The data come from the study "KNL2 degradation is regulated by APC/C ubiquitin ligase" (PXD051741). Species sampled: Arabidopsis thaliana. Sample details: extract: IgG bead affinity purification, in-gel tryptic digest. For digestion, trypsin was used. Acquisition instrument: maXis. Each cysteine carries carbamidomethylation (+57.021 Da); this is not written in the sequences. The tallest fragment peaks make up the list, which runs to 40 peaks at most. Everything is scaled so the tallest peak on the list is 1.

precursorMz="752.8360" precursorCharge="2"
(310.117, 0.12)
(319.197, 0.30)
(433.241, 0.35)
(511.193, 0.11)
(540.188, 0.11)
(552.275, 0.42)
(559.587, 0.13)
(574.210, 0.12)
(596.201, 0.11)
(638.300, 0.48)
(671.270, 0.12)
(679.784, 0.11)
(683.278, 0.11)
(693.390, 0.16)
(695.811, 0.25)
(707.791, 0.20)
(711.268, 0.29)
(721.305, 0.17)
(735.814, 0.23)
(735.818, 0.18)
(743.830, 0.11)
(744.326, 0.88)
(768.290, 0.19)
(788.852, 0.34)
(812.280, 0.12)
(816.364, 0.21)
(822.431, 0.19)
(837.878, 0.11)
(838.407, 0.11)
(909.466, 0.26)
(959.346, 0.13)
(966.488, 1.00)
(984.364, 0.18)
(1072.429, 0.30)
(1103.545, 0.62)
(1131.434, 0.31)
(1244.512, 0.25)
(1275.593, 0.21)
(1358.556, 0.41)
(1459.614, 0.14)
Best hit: NDGDHGSEFLNTAK
Confidence: confident
Chemical formula: C62H93N19O25 | Mass error: -1.0 ppm | Bonds covered: 11 of 13 | Measured neutral mass: 1503.657 Da | Cleavage: one end was not made by the enzyme | Residues the ladder does not order: G3-D4, T12-A13
Annotated peaks: 319.197 [y_3] | 433.241 [y_4] | 552.275 [y_10++] | 596.201 [b_6] | 638.300 [y_12++] | 671.270 [b_13-NH3++] | 679.784 [b_13++] | 693.390 [y_6] | 695.811 [y_13++] | 743.830 [precursor-H2O++] | 744.326 [precursor-NH3++] | 812.280 [b_8] | 822.431 [y_7] | 909.466 [y_8] | 959.346 [b_9] | 966.488 [y_9] | 1072.429 [b_10] | 1103.545 [y_10] | 1275.593 [y_12] | 1358.556 [b_13]